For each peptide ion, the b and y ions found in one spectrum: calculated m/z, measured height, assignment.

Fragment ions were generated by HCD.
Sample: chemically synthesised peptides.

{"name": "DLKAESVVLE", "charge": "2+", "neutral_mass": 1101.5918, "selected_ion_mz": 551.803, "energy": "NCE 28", "m_z": [148.060, 229.118, 261.145, 357.213, 372.200, 421.735, 478.277, 557.293, 743.393, 842.462, 874.488, 955.546], "rel": [93, 6, 100, 2, 8, 17, 8, 10, 46, 82, 5, 15], "assignment": ["y1", "b2", "y2", "b3", "b7²⁺", "b8²⁺", "b9²⁺", "b5", "b7", "b8", "y8", "b9"]}

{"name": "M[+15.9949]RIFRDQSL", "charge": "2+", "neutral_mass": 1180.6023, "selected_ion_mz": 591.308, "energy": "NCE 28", "m_z": [132.102, 219.134, 304.144, 347.193, 360.702, 417.228, 418.216, 482.245, 525.761, 564.296, 618.321, 765.389, 835.424, 878.473], "rel": [9, 18, 7, 6, 8, 4, 100, 10, 17, 7, 5, 17, 3, 31], "assignment": ["y1", "y2", "b2", "y3", "b5²⁺", "b3", "b6²⁺", "b7²⁺", "b8²⁺", "b4", "y5", "y6", "b6", "y7"]}

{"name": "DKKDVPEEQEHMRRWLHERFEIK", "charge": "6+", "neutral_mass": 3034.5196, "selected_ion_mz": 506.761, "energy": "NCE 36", "m_z": [147.113, 186.616, 244.129, 260.197, 293.663, 342.190, 346.708, 357.177, 372.224, 406.711, 471.930, 479.759, 487.251, 523.964, 536.308, 586.320, 629.341, 655.651, 693.346, 742.045, 785.059, 817.410], "rel": [100, 5, 89, 57, 27, 7, 3, 4, 20, 5, 2, 5, 77, 2, 4, 30, 3, 18, 29, 30, 56, 5], "assignment": ["y1", "b3²⁺", "b2", "y2", "b5²⁺", "b6²⁺", "y5²⁺", "b9³⁺", "b3", "b7²⁺", "y10³⁺", "y7²⁺", "b4", "y11³⁺", "y4", "b5", "y9²⁺", "b15³⁺", "b16³⁺", "y16³⁺", "y17³⁺", "y18³⁺"]}

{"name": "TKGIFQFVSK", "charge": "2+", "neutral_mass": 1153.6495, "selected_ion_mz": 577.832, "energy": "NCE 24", "m_z": [147.113, 230.150, 234.145, 287.171, 333.213, 400.255, 480.282, 527.308, 547.324, 608.340, 675.382, 755.409, 822.451, 868.493, 921.519, 925.514, 1008.551], "rel": [5, 51, 15, 4, 3, 11, 5, 20, 3, 7, 2, 31, 3, 6, 8, 100, 3], "assignment": ["y1", "b2", "y2", "b3", "y3", "b4", "y4", "y9²⁺", "b5", "y5", "b6", "y6", "b7", "y7", "b8", "y8", "b9"]}

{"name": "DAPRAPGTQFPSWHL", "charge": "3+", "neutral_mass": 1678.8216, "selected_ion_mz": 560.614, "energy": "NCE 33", "m_z": [132.102, 187.071, 256.135, 269.161, 284.124, 320.166, 393.700, 440.225, 447.725, 455.240, 511.262, 521.259, 542.272, 639.325, 665.337, 747.386, 766.384, 786.393, 894.443, 1041.511, 1225.596], "rel": [40, 33, 3, 84, 2, 65, 9, 6, 9, 18, 14, 6, 19, 100, 15, 18, 18, 25, 38, 5, 2], "assignment": ["y1", "b2", "b5²⁺", "y2", "b3", "y5²⁺", "y6²⁺", "b4", "b9²⁺", "y3", "b5", "b10²⁺", "y4", "y5", "b7", "y13²⁺", "b8", "y6", "b9", "b10", "b12"]}